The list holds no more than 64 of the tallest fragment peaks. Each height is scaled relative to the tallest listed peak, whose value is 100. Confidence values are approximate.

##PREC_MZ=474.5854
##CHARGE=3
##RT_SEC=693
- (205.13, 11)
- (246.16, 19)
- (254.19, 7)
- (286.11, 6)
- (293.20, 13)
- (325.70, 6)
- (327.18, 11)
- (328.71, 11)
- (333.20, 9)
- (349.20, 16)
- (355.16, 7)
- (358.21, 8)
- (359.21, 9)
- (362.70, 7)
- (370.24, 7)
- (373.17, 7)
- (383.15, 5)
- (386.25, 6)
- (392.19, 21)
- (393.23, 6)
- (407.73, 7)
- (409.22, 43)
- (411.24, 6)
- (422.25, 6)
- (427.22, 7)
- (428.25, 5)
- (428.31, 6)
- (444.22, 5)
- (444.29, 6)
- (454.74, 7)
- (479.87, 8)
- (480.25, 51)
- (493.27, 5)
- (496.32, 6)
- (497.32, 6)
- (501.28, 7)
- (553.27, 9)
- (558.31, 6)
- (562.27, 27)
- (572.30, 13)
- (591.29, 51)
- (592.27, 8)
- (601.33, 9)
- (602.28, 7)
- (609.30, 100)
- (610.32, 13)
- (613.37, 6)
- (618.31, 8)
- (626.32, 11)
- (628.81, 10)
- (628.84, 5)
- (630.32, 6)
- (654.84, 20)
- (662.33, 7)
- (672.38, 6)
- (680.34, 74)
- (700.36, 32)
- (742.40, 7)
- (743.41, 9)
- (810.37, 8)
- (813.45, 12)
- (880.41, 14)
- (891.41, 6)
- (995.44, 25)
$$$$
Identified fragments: 246.16 y2, 409.22 y3, 480.25 y4, 609.30 y5, 680.34 y6, 995.44 y9, 562.27 y10²⁺, 626.32 y11²⁺, 654.84 y12²⁺, 613.37 b6, 742.40 b7, 813.45 b8, 392.19 y3-NH3, 591.29 y5-H2O, 592.27 y5-NH3, 662.33 y6-H2O, 553.27 y10-H2O²⁺, 362.70 b7-H2O²⁺
Assignment: LGKKDAEAEAYAR - very strong, 99%
Elemental formula: C61H100N18O21
Backbone bonds with an ion: 10 of 12
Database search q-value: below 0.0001
Protein's organism: Brucella abortus
Residues whose order the peaks leave open: D5-A6, A12-R13

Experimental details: The specimen is from Brucella abortus. Recorded for this sample: material: cell lysate; extract: Strep-tag affinity pull-down of MpcA (MagStrep XT beads). Cleaved with trypsin. Spectrometer: timsTOF Pro.